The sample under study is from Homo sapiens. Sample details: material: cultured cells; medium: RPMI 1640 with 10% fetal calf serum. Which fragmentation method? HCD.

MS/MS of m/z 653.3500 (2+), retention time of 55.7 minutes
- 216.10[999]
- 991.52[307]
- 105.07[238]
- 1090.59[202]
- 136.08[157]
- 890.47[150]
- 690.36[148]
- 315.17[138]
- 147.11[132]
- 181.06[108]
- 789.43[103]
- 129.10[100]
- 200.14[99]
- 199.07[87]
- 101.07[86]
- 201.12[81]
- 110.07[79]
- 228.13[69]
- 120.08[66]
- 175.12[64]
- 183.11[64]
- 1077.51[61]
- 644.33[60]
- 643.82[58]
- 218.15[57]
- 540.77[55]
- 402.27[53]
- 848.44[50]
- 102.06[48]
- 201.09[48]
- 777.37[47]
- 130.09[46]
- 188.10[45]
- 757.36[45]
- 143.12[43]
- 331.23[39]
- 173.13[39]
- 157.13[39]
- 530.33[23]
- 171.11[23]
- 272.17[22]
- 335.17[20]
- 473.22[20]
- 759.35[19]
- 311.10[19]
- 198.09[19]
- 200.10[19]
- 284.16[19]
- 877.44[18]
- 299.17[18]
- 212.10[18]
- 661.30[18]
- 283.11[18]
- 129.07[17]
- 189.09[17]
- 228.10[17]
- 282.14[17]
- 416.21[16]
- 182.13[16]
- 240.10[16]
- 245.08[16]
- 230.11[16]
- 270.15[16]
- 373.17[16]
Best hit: SQVTTVC(+57.02)QALAK - 90%
Elemental formula: C54H96N16O19S
Calculated mass: 1304.6758 Da
Protein: Palmitoyl-protein thioesterase 1 (PPT1, P50897)
Species: Homo sapiens
Neutral mass: 1304.685 Da
Peak assignments:
147.11 → y1
218.15 → y2
331.23 → y3
402.27 → y4
530.33 → y5
690.36 → y6
789.43 → y7
890.47 → y8
991.52 → y9
1090.59 → y10
216.10 → b2
315.17 → b3
416.21 → b4
129.10 → y1-H2O
130.09 → y1-NH3
200.14 → y2-H2O
201.12 → y2-NH3
198.09 → b2-H2O
199.07 → b2-NH3
188.10 → a2
200.10 → QA internal
228.13 → QV internal
473.22 → C(+57.02)QAL internal
101.07 → imm(Q)